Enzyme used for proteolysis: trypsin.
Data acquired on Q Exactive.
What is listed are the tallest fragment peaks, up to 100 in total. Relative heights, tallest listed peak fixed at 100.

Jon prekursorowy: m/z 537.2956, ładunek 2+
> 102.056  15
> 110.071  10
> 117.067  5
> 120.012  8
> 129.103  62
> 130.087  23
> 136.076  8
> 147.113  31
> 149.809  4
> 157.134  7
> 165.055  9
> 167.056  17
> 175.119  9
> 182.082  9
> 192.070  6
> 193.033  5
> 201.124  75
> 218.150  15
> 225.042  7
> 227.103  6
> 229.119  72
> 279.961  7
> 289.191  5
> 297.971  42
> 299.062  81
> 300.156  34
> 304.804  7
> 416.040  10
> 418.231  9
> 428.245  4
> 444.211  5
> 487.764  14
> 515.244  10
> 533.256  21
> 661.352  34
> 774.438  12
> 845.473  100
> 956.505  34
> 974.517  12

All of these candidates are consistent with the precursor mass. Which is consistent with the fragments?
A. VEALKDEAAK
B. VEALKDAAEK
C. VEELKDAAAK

A - VEALKDEAAK.

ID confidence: 0.99
Peaks accounted for: 147.113: y1 | 218.150: y2 | 289.191: y3 | 418.231: y4 | 533.256: y5 | 661.352: y6 | 774.438: y7 | 845.473: y8 | 974.517: y9 | 487.764: y9^2 | 229.119: b2 | 300.156: b3 | 129.103: y1-H2O | 130.087: y1-NH3 | 515.244: y5-H2O | 956.505: y9-H2O | 201.124: a2 | 444.211: int. KDEA | 102.056: immonium E